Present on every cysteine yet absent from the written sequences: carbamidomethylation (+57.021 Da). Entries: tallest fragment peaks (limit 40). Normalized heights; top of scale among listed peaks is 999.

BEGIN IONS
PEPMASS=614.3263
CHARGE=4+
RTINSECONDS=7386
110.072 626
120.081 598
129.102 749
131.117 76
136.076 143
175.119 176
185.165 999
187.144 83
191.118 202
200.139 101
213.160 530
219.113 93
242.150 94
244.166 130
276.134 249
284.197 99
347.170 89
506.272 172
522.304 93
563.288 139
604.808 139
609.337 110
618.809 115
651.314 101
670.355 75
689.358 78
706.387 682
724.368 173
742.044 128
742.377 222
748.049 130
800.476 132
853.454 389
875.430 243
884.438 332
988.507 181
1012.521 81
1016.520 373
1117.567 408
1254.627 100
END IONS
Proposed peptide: VLAFGAKPESSLHTYFPSFLSR
Probability: 99%
Mods: none
Precursor mass error: +0.7 ppm
Explained intensity: 76%
Precursor neutral mass: 2453.276 Da
Matched peaks: {"185.165": "a2", "706.387": "y6", "110.072": "H immonium", "120.081": "F immonium", "213.160": "b2", "1117.567": "y9", "853.454": "y7", "1016.520": "y8", "884.438": "y15++", "276.134": "int. AFG", "875.430": "y15-H2O++", "191.118": "int. AF-CO", "175.119": "y1", "724.368": "y19+++", "136.076": "Y immonium", "748.049": "y20+++", "618.809": "y10-H2O++", "609.337": "y5", "651.314": "int. PESSLH", "200.139": "int. AK", "1254.627": "y10", "284.197": "b3", "219.113": "int. AF", "522.304": "y4", "347.170": "int. AFGA", "1012.521": "y18++", "689.358": "y6-NH3"}

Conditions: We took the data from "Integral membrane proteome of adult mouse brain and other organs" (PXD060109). Taxonomy: Mus musculus. The digestion used trypsin.